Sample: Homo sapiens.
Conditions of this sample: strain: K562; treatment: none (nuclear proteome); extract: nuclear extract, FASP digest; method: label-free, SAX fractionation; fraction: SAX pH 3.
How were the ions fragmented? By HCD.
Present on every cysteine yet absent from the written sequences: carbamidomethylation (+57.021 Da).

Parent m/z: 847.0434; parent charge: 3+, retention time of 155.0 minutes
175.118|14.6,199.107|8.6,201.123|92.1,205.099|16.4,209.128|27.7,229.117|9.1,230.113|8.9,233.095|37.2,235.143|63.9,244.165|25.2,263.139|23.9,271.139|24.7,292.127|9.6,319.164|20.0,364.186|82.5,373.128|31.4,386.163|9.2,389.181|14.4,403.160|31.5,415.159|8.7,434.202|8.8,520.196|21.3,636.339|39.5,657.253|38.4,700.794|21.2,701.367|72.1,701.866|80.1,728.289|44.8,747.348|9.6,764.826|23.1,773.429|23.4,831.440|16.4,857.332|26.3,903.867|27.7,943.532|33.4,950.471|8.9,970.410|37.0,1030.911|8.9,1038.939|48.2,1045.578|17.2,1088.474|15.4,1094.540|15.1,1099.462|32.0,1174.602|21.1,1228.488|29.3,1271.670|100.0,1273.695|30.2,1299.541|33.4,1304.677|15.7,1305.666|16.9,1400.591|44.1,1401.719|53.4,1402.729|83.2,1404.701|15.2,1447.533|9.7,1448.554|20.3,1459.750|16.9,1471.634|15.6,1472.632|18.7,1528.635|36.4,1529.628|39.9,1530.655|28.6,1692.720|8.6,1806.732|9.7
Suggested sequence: SIYVGNVDYGATAEELEAHFHGC
Posterior probability: 0.99
Mods: only the fixed ones; Theoretical neutral mass: 2538.1122 Da; Backbone bonds with an ion: 16 of 22; Organism: Homo sapiens; Measured neutral mass: 2538.108 Da; Order not fixed by the main ion series: S1-I2, G5-V7, D8-Y9, H21-C23
Ions assigned: y3 (373.128), y4 (520.196), y5 (657.253), y6 (728.289), y7 (857.332), y8 (970.410), y9 (1099.462), y10 (1228.488), y11 (1299.541), y12 (1400.591), y12++ (700.794), y13 (1471.634), y14 (1528.635), y14++ (764.826), y16 (1806.732), y16++ (903.867), y19++ (1038.939), y20++ (1088.474), b2 (201.123), b3 (364.186), int. GAT (230.113), int. VGN (271.139), int. YGA (292.127), int. GNVD (386.163), int. YVGN (434.202), y13 13C (1472.632), y14 13C (1529.628)